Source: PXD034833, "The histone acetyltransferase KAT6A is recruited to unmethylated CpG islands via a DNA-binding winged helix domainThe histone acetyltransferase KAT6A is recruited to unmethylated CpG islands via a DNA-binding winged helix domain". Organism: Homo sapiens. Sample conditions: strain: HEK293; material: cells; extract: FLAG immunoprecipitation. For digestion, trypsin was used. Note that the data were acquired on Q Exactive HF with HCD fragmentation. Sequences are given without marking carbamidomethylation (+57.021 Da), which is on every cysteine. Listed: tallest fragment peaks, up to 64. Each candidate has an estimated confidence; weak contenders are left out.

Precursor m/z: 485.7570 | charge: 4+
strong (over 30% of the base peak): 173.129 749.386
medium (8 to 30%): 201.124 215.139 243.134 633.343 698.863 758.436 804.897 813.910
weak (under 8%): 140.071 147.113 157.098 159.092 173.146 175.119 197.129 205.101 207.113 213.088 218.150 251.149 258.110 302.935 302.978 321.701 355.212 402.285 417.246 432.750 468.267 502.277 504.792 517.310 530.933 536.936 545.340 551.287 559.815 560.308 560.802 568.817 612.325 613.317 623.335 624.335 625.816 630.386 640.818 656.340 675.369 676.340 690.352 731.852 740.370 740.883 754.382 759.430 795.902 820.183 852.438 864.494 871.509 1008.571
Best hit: SIIETMEQHLKQFHAK, very strong, 99%
Formula: C86H138N24O25S; Bonds covered: 13 of 15; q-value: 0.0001; Protein: Methylcytosine dioxygenase TET2 (TET2, Q6N021); Protein's organism: Homo sapiens; Measured neutral mass: 1938.999 Da; Order not fixed by the main ion series: S1-I2, K11-Q12
Assignments:
147.113  y1 +K
218.150  y2 +A
355.212  y3 +H
502.277  y4 +F
758.436  y6 +KQ
871.509  y7 +L
1008.571  y8 +H
504.792  y8^2+
568.817  y9^2+ +Q
633.343  y10^2+ +E
698.863  y11^2+ +M
749.386  y12^2+ +T
813.910  y13^2+ +E
201.124  b2 +SI
613.317  y5-NH3
560.308  y9-NH3^2+
624.335  y10-H2O^2+
690.352  y11-NH3^2+
740.370  y12-H2O^2+
740.883  y12-NH3^2+
804.897  y13-H2O^2+
173.129  a2
215.139  int IE-CO
243.134  int IE
251.149  int HL
258.110  int EQ